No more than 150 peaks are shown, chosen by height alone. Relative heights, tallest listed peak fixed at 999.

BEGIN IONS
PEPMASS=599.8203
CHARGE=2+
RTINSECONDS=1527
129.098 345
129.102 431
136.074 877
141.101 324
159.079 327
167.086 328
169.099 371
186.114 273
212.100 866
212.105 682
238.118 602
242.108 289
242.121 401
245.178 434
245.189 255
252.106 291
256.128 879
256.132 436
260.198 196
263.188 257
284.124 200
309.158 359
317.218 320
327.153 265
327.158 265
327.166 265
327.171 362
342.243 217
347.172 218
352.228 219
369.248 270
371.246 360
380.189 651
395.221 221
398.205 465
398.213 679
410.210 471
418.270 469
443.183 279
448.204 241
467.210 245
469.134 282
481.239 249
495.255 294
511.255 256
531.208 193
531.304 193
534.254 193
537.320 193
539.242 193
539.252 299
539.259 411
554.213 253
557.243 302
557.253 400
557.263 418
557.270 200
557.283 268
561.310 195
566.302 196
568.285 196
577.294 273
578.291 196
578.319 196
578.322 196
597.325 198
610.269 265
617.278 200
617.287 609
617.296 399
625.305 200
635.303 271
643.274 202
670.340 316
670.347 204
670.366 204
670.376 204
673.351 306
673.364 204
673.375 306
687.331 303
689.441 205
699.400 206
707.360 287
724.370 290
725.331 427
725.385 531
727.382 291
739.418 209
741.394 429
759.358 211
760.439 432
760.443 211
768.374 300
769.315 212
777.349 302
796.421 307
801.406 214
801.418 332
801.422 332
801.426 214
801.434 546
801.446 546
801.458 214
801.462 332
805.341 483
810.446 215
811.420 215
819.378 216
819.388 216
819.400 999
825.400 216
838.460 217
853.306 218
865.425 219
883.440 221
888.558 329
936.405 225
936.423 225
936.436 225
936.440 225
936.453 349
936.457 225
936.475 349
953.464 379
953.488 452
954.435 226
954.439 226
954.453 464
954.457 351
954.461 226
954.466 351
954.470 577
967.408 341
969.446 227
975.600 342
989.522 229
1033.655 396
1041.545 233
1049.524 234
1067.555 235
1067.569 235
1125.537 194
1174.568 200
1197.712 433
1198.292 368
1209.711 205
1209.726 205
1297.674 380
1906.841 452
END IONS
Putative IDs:
1. ASAPAPASATEIL (98%)
Modified residues: none | Elemental formula: C52H87N13O19 | Theoretical neutral mass: 1197.6241 Da | Backbone bonds with an ion: 9 of 12 | Protein match: Integral membrane protein 2C (ITM2C, Q9NQX7) | Position in protein: 23-35 | Measured neutral mass: 1197.626 Da | Residues whose order the peaks leave open: A1-S2, A3-P4, S8-A9
Matched peaks:
  159.079 b2+
  212.105 b3-H2O+
  245.189 y2+
  309.158 b4-H2O+
  327.166 b4+
  380.189 b5-H2O+
  398.205 b5+
  495.255 b6+
  566.302 b7+
  635.303 b8-H2O+
  724.370 b9+
  801.434 y8+
  825.400 b10+
  936.440 b11-H2O+
  954.453 b11+
  1049.524 b12-H2O+
  1067.555 b12+

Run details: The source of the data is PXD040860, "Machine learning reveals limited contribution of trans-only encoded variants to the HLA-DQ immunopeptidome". Sample from Homo sapiens. Recorded for this sample: run type: fraction series; strain: IHW09043; material: HLA-homozygous B lymphoblastoid cells; medium: RPMI with 15% fetal bovine serum and sodium pyruvate; extract: HLA-DQ-bound peptides (SPVL3 antibody affinity eluate); fraction: RP-HPLC fraction 20. Data were acquired on peptides that had not been treated with a protease. Note that the instrument was TripleTOF 5600.